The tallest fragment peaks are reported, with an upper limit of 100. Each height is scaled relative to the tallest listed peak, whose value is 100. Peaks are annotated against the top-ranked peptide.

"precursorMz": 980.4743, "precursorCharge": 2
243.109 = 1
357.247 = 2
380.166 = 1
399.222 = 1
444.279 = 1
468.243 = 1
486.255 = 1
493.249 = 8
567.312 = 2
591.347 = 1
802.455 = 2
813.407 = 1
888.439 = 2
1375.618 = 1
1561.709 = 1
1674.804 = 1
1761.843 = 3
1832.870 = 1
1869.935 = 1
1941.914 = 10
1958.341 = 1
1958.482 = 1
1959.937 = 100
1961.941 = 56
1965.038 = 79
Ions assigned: y3 357.247, b4 399.222, y4 444.279, b5-H2O 468.243, b5 486.255, b6-H2O 567.312, y5 591.347, b8 813.407, y7 888.439, y11 1375.618, y13 1561.709, y14 1674.804, y15 1761.843, parent 1959.937
Interpretation: PTSISVNNC(cam)VC(cam)HFSPLK
Probability correct: 0.90
Modified residues: carbamidomethylation on C9 and carbamidomethylation on C11; Elemental formula: C84H134N24O26S2; Protein's organism: Mus musculus; Neutral mass: 1958.934 Da

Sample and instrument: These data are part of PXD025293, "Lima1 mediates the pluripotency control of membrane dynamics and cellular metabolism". The sample was sourced from Mus musculus. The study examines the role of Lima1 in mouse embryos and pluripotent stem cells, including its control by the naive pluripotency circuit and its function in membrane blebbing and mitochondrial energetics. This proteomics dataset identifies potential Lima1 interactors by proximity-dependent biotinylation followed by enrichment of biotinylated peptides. Conditions of this sample: treatment: proximity-dependent biotinylation of Lima1 interactors; extract: anti-biotin antibody enrichment of biotinylated peptides. Digestion of the proteins employed trypsin. Recorded on timsTOF Pro. Charge deconvolution was applied to those fragments whose charge was readable.